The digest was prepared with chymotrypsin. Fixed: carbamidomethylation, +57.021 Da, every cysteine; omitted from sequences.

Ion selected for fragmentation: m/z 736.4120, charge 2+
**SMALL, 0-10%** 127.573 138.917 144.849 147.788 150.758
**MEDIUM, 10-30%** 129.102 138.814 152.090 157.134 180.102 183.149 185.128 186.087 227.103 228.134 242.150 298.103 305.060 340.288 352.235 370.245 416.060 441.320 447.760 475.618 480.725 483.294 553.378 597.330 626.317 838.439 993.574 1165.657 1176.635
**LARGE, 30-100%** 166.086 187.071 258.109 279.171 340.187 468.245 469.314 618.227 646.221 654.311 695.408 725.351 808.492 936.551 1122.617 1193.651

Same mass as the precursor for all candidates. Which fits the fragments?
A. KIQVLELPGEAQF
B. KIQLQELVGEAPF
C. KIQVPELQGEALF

KIQVPELQGEALF (C).

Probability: 99%
Marked peaks:
  166.086 y1+
  258.109 internal-GEA
  279.171 y2+
  340.187 internal-PEL
  352.235 b3-H2O+
  370.245 b3+
  441.320 a4+
  468.245 internal-PELQ
  469.314 b4+
  597.330 b11++
  654.311 internal-PELQGE
  695.408 b6+
  808.492 b7+
  936.551 b8+
  993.574 b9+
  1122.617 b10+
  1165.657 a11+
  1176.635 b11-NH3+
  1193.651 b11+